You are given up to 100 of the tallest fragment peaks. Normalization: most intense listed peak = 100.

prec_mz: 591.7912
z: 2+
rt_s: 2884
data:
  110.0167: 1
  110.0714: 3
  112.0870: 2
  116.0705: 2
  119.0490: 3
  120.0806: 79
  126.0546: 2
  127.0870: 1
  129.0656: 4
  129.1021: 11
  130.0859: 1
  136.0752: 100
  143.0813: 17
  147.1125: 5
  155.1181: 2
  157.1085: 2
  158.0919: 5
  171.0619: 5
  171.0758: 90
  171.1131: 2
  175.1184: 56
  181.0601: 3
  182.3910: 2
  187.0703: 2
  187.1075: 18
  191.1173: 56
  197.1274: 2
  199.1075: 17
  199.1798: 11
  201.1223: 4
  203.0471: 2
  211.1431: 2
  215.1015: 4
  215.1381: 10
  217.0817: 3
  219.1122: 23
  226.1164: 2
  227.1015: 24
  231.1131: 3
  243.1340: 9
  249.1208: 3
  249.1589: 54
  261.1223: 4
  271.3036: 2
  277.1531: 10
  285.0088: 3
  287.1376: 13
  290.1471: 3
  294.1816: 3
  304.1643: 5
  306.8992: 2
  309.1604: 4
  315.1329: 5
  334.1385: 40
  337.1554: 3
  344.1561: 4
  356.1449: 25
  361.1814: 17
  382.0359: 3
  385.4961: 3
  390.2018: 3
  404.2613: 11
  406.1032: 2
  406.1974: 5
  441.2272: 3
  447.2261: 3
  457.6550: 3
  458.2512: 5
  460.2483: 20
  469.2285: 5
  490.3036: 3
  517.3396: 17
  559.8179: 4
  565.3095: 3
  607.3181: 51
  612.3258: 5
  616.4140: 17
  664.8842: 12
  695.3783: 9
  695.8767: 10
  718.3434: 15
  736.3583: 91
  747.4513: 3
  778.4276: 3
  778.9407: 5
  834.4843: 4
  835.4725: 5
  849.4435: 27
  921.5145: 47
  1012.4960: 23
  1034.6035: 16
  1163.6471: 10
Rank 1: (+42.01)-QYIEFVADR, probability 99%
Modified residues: acetylation on the N-terminus; Monoisotopic mass: 1181.5717 Da; Measured neutral mass: 1181.568 Da
Annotation:
136.08  Y immonium
736.36  y6
171.08  b1
120.08  F immonium
175.12  y1
249.16  int YI-CO
607.32  y5
334.14  b2
849.44  y7
1012.50  y8
460.25  y4
361.18  y3
143.08  a1
718.34  y6-H2O
277.15  int YI
215.14  int IE-CO
243.13  int IE
158.09  y1-NH3
406.20  int YIE
304.16  y5^2
344.16  y3-NH3
290.15  y2
390.20  int IEF
447.23  b3
157.11  y1-H2O
112.09  R-NH3 immonium
187.07  int AD
171.11  int VA

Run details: The biological material was derived from Homo sapiens. Digestion protease: trypsin. Fragmentation used: HCD.